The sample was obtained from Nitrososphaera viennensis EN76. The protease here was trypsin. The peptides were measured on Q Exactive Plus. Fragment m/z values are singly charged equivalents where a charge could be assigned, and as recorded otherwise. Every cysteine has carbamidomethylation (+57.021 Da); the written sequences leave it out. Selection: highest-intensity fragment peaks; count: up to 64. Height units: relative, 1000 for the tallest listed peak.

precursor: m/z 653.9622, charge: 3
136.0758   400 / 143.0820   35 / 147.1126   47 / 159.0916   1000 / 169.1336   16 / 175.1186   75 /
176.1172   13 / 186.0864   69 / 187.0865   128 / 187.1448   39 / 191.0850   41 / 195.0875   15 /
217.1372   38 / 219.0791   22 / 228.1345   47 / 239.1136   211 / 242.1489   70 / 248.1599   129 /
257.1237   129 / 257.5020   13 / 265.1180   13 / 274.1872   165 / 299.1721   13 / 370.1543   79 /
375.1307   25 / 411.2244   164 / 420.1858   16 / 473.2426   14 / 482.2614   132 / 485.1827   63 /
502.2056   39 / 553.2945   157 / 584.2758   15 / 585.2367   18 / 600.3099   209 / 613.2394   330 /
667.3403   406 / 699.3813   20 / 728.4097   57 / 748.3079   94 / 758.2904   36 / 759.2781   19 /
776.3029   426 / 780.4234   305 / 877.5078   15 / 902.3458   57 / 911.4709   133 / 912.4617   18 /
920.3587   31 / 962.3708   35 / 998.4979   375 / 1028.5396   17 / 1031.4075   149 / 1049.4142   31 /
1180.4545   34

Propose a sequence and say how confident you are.
THMDQYWSMINAAYTK, probability 99%

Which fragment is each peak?
ion	m/z
y1	147.1126
y2	248.1599
y3	411.2244
y4	482.2614
y5	553.2945
y6	667.3403
y7	780.4234
y8	911.4709
y9	998.4979
b2	239.1136
b3	370.1543
b4	485.1827
b5	613.2394
b6	776.3029
b8	1049.4142
b9	1180.4545
y10-17^2	584.2758
b6-18	758.2904
b6-17	759.2781
b8-18	1031.4075
a6	748.3079
int(AA)	143.0820
int(NA)	186.0864
int(SM-28)	191.0850
int(SM)	219.0791
int(IN)	228.1345
int(NAA)	257.1237
int(YT)	265.1180
int(INA)	299.1721
int(MDQ)	375.1307
int(NAAY)	420.1858
imm. Y	136.0758
imm. W	159.0916